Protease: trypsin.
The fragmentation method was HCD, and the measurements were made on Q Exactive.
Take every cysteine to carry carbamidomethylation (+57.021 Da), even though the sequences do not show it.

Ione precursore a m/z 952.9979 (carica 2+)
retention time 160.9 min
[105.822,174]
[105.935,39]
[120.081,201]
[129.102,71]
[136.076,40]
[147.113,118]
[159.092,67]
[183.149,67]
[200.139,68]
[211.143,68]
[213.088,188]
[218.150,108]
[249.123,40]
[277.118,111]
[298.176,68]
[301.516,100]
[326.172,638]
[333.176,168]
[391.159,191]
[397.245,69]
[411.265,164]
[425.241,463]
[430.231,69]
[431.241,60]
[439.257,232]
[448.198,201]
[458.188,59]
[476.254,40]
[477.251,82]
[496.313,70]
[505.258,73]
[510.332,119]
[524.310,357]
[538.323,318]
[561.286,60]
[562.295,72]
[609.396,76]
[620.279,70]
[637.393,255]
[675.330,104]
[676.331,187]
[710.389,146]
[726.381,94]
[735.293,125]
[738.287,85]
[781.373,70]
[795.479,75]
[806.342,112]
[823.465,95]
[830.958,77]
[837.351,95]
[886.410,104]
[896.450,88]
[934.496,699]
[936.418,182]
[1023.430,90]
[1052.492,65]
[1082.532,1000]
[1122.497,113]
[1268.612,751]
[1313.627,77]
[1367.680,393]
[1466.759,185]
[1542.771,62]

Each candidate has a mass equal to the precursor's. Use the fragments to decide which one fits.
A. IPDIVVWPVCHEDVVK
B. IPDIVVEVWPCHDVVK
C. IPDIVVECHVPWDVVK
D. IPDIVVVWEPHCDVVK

Answer: A

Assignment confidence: almost certain
Fragment assignments: y1-18 (129.10) | y1 (147.11) | imm W (159.09) | a2 (183.15) | b2 (211.14) | int PD (213.09) | a3 (298.18) | b3 (326.17) | int PDIV (425.24) | b4 (439.26) | a5 (510.33) | int PDIVV (524.31) | b5 (538.32) | a6 (609.40) | b6 (637.39) | y11-18(2+) (675.33) | int PDIVVW (710.39) | y6 (726.38) | int PVCHED (738.29) | a7 (795.48) | b7 (823.47) | y7 (886.41) | y15(2+) (896.45) | y9 (1082.53) | y10 (1268.61) | y11 (1367.68) | y12 (1466.76)